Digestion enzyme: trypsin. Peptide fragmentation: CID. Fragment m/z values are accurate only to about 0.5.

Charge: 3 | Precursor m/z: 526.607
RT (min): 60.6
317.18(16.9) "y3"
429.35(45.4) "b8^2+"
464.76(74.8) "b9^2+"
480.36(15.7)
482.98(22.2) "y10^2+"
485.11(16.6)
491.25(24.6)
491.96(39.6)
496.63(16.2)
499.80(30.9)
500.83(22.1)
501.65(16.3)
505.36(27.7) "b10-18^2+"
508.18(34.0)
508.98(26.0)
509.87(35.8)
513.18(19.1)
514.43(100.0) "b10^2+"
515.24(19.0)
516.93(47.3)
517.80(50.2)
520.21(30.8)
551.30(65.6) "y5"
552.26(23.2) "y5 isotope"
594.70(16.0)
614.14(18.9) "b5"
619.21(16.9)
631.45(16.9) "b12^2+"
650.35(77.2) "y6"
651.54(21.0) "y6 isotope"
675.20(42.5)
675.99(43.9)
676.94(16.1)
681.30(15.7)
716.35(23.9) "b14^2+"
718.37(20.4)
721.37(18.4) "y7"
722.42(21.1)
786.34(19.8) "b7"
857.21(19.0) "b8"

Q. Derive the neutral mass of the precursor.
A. Computed: 1576.799 Da. Method: (m/z − 1.00728) × 3.

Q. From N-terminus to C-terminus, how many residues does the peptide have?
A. Residues: 15.

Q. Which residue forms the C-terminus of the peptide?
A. Lysine, K.

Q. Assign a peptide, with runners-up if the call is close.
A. IEEELGDAAVYAGLK
How sure: 0.99

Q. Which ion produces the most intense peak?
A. The signal at m/z 514.43 is annotated b10^2+: the first 10 residues (IEEELGDAAV), charge 2+.

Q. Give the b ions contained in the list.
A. b5, b7, b8, b9, b10, b12 and b14.